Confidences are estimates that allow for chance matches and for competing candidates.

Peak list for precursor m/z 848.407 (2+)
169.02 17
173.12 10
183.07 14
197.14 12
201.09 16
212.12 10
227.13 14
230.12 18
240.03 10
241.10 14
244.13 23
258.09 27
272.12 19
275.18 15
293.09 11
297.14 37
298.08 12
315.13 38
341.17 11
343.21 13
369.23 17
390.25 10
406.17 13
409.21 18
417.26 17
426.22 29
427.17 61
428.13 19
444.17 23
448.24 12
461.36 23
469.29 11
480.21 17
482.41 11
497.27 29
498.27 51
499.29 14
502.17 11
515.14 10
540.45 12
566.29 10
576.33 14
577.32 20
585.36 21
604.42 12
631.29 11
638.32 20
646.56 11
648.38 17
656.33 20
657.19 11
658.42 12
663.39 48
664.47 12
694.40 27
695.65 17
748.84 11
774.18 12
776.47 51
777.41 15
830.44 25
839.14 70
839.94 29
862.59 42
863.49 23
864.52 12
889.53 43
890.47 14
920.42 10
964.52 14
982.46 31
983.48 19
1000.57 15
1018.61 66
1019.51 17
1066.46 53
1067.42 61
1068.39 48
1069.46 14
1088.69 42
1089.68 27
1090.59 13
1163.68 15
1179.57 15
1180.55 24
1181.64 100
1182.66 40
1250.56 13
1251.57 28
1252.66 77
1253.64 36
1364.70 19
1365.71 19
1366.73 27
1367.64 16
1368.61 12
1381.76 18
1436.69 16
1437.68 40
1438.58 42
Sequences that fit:
* EANEAYEILSDADKK - confident, 99%
Formula: C72H114N18O29
Intensity explained: 46%
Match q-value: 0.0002
Stretches of unproven order: E1-A2
Matched peaks: {"1181.64": "y10", "1252.66": "y11", "839.14": "p-H2O++", "1018.61": "y9", "427.17": "b4-NH3", "498.27": "b5-NH3", "776.47": "y7", "663.39": "y6", "889.53": "y8", "1182.66": "y10 M+1", "315.13": "b3", "297.14": "b3-H2O", "1253.64": "y11 M+1", "497.27": "b5-H2O", "426.22": "b4-H2O", "461.36": "y4", "444.17": "b4", "428.13": "b4-NH3 M+1", "1364.70": "y12-NH3", "1365.71": "y12-NH3 M+1", "1381.76": "y12", "1019.51": "y9 M+1", "201.09": "b2", "777.41": "y7 M+1", "275.18": "y2", "1000.57": "y9-H2O", "183.07": "b2-H2O", "576.33": "y5", "890.47": "y8 M+1", "499.29": "b5-NH3 M+1", "664.47": "y6 M+1", "515.14": "b5", "173.12": "a2", "390.25": "y3", "920.42": "b8"}

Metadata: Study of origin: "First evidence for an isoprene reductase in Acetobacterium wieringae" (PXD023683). The sample: organism: enrichment culture (Acetobacterium wieringae and Comamonas sp.); material: cells; medium: H2/bicarbonate minimal medium; treatment: isoprene; time: 10 days. Protease: trypsin. Measured on Orbitrap Fusion Lumos (HCD). Expect fragment mass errors of up to 0.5 m/z.